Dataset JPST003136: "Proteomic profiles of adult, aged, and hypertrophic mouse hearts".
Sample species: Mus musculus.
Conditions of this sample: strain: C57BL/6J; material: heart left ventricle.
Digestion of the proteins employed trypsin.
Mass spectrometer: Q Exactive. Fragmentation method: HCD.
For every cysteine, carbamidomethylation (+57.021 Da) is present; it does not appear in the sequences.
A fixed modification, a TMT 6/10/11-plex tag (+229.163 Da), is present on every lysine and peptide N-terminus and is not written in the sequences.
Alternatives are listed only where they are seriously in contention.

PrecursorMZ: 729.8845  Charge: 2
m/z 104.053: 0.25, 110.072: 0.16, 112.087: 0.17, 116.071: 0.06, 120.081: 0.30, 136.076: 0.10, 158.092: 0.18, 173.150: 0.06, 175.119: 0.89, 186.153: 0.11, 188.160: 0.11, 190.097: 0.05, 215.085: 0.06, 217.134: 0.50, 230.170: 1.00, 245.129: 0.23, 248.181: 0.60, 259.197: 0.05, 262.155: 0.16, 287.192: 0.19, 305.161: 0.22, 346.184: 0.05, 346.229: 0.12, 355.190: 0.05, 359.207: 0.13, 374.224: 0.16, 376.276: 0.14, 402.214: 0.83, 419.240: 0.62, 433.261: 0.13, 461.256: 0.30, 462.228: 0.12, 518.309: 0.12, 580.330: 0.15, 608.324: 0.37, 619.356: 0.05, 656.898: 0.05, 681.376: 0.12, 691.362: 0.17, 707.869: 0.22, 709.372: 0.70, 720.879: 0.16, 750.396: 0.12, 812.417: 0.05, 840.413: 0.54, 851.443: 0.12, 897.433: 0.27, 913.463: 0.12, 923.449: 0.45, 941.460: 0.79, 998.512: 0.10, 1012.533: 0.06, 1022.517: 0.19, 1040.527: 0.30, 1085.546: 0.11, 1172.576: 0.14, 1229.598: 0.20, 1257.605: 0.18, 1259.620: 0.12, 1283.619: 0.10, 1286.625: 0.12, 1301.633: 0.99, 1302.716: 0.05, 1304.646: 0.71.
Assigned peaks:
  104.053 imm. M
  112.087 imm. R-NH3
  120.081 imm. F
  158.092 y1-NH3
  175.119 y1
  217.134 int(PF-CO)
  230.170 cleaved tag
  245.129 int(PF)
  259.197 a1
  287.192 b1
  305.161 y2-NH3
  346.229 a2
  374.224 b2
  402.214 y3-NH3
  419.240 y3
  433.261 a3
  461.256 b3
  518.309 y4
  580.330 a4
  608.324 b4
  619.356 y5
  681.376 a5
  691.362 b5-H2O
  709.372 b5
  720.879 p-H2O²⁺
  750.396 y6
  812.417 a6
  840.413 b6
  851.443 y7
  913.463 a7
  923.449 b7-H2O
  941.460 b7
  998.512 y8
  1012.533 a8
  1022.517 b8-H2O
  1040.527 b8
  1085.546 y9
  1172.576 y10
Top hit: GSSFTMTVPFR
Estimated probability: 0.99
Elemental formula: C63[13C]4H104N15[15N]O18S; Theoretical neutral mass: 1457.7540 Da; Mass error: +0.3 ppm; Cleavages seen: 9 of 10; Species: Mus musculus; Termini: one end was not made by the enzyme; Order taken from the database: P9-F10